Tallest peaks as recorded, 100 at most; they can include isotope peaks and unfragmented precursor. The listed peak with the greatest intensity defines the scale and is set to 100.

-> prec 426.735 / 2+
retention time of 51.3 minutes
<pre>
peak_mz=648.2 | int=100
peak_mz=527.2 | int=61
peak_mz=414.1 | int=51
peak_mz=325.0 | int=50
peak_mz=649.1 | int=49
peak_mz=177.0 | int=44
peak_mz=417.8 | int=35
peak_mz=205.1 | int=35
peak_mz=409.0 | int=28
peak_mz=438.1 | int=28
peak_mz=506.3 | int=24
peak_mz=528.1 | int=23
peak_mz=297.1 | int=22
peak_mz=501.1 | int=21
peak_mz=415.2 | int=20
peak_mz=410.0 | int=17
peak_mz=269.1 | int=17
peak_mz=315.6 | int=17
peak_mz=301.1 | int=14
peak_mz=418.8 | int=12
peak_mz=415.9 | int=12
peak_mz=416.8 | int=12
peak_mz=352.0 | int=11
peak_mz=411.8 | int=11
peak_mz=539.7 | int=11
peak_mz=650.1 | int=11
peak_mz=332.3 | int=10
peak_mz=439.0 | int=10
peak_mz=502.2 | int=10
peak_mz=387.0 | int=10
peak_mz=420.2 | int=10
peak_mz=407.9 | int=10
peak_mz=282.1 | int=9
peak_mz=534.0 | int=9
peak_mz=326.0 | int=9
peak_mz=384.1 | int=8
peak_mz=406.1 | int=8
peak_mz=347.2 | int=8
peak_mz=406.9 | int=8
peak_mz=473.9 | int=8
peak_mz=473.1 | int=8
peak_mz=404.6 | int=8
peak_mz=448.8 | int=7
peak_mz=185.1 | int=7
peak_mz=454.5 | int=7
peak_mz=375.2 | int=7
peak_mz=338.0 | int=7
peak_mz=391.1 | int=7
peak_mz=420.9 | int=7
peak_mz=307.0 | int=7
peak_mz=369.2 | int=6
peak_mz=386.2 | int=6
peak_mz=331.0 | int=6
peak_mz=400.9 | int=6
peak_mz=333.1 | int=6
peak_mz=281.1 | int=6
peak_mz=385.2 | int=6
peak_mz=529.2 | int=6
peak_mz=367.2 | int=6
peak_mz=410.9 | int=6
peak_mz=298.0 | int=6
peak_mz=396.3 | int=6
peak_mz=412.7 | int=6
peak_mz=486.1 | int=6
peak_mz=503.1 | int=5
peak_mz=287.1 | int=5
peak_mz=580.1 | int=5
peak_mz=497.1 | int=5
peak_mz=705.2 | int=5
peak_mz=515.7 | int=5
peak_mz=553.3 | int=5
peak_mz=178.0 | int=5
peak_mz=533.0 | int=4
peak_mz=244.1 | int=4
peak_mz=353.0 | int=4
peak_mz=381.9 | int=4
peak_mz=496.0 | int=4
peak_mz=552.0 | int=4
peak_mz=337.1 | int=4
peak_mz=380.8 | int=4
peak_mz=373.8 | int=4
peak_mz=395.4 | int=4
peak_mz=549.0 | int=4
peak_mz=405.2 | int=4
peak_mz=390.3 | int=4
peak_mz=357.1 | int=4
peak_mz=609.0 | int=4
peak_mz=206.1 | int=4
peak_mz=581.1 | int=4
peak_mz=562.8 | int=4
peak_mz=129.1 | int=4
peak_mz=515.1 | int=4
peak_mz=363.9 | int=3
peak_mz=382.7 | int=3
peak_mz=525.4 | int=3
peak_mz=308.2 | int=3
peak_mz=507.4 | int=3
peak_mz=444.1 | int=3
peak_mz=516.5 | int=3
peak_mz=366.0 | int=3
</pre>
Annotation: 244.1 = y2, 301.1 = y3, 414.1 = y4, 501.1 = y5, 648.2 = y6, 325.0 = y6++, 205.1 = b2, 352.0 = b3, 177.0 = a2, 417.8 = precursor-H2O++, 415.2 = y4 isotope, 649.1 = y6 isotope
Top candidate: GFFSLGPK
Certainty: probable
PTMs: none; Elemental formula: C42H61N9O10; Theoretical neutral mass: 851.4541 Da; Explained intensity: 37%; Bond coverage: 5 of 7; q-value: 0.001

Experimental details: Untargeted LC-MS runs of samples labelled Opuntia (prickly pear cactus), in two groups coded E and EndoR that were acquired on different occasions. Digestion protease: trypsin. Ions fragmented via CID. MS2 resolution: low (0.5 m/z tolerance).